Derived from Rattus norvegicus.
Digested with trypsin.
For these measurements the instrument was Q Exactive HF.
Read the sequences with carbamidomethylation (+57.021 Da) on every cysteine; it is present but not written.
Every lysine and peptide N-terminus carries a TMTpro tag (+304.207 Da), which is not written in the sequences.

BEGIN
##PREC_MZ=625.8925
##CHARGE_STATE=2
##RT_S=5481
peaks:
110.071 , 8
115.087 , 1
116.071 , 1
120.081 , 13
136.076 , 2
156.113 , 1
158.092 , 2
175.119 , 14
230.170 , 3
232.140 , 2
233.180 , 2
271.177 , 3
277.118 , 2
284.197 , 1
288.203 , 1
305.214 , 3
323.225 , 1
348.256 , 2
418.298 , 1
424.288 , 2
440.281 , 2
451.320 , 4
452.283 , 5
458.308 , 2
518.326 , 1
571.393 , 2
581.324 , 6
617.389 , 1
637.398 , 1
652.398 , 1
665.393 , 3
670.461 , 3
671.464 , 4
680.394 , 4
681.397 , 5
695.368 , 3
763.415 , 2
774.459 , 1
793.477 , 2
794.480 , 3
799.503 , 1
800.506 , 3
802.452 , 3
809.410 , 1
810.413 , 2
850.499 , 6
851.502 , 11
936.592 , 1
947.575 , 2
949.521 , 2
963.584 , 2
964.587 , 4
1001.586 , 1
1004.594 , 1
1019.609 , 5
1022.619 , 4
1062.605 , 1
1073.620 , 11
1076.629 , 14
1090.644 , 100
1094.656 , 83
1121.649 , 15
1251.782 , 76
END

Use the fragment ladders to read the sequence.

Precursor (2+) at m/z 625.8925: neutral mass 1249.770 Da.

y ladder as read from the C-terminus, with water plus a proton (19.018) as the base:
y1 175.119: +156.101 = R
y2 288.203: +113.084 = L/I
y4 458.308: +170.105 = a gap (could be A + V, or G + L/I, in either order)
y5 571.393: +113.085 = L/I
y6 670.461: +99.068 = V
y7 799.503: +129.042 = E
MH+ exceeds the last y ion by 451.27, corresponding to F with the terminal +304.21

The b series is read from the N-terminus and starts from a proton (1.007):
b1 452.283: +451.276 = F with the terminal +304.21
b2 581.324: +129.041 = E
b3 680.394: +99.070 = V
b4 793.477: +113.083 = L/I
b5 850.499: +57.022 = G
b6 963.584: +113.085 = L/I
Spacing between the final b ion and MH+ minus water: 269.18 = a gap (could be L/I + R, in either order)

Spectrum assigned to FEVLGLLR (calc. 1249.772 Da). The steps do not tell L from I, so the letters chosen there are not shown by the ladders.

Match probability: 99%
Interpreted peaks:
- y1, 175.119
- y2, 288.203
- y4, 458.308
- y5, 571.393
- y6, 670.461
- y7, 799.503
- b1, 452.283
- b2, 581.324
- b3, 680.394
- b4, 793.477
- b5, 850.499
- b6, 963.584
- y1-17, 158.092
- y2-17, 271.177
- a1, 424.288
- a3, 652.398
- imm(F), 120.081
- cleaved tag, 305.214